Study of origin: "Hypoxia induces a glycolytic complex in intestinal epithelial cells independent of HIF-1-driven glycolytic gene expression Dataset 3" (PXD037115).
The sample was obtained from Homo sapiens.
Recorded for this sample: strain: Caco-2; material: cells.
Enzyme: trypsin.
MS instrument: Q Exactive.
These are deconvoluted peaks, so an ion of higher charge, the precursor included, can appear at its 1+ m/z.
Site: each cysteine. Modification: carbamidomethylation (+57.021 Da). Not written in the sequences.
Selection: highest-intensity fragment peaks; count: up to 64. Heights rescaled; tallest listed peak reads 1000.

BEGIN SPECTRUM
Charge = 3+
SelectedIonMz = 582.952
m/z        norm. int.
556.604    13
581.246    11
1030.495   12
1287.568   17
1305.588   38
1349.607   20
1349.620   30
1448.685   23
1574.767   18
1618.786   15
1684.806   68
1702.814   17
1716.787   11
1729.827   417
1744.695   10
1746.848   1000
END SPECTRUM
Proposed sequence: QGIVPPGLTENELWR with a calcium ion in place of two protons (+37.947 Da) (unlocalised)
How sure: possible, 40%
Ion assignments: y11 (1349.62); y12 (1448.69); y14 (1618.79); b10 (1030.50); p (1746.85)